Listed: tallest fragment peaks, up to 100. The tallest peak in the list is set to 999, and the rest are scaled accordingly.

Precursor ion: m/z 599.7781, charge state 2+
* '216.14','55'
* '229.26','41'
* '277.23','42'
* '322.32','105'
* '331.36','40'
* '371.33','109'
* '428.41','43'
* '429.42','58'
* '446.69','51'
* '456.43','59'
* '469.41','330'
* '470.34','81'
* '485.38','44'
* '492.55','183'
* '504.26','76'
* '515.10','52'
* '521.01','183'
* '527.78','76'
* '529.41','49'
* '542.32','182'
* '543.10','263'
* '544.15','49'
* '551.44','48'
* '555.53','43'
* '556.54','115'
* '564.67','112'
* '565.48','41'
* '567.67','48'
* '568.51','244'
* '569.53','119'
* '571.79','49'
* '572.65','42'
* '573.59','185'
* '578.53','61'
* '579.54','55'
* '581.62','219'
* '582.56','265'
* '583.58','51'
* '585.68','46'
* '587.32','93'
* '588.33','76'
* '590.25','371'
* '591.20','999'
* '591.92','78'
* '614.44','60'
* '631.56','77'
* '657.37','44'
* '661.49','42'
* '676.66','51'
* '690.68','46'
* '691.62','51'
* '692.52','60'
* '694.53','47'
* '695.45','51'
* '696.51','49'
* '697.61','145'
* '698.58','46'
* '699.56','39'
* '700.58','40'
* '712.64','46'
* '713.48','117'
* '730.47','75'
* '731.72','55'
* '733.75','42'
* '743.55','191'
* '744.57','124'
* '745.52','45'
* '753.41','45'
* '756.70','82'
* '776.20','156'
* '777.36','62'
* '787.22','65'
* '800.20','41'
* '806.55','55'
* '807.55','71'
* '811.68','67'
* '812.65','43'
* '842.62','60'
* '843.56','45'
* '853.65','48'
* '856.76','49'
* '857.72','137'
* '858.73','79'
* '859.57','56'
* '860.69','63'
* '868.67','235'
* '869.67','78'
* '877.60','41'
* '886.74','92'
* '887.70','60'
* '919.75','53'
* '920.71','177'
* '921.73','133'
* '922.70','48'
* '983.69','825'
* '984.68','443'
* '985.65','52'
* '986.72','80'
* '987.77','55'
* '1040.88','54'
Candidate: SQDGNEVFFR
Probability: 99%
Calculated mass: 1197.5415 Da
Matched intensity: 42%
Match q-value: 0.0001
From protein: Small ubiquitin-related modifier (SELMODRAFT_171605, D8RHW1)
Position in protein: 31-40
Assigned peaks: p-H2O^2 591.20, y_8 983.69, y_8 M+1 984.68, y_3 469.41, y_4 568.51, y_7 868.67, y_8^2 492.55, y_5 697.61, y_4 M+1 569.53, b_7-NH3 713.48, y_9^2 556.54, b_4-NH3 371.33, y_2 322.32, y_3 M+1 470.34, y_7 M+1 869.67, b_7 730.47, y_6 811.68, b_6-NH3 614.44, y_5 M+1 698.58, b_5-NH3 485.38, y_6 M+1 812.65, b_8 877.60, b_3 331.36

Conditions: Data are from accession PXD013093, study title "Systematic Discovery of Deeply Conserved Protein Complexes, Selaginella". The sample material stems from Selaginella moellendorffii. Conditions of this sample: run type: fraction series; material: green tissue; extract: native protein extract, size exclusion chromatography; fraction: SEC fraction 20. The enzyme used for digestion was trypsin. Note that the instrument was Orbitrap Fusion Lumos. MS2 resolution: low (0.5 m/z tolerance).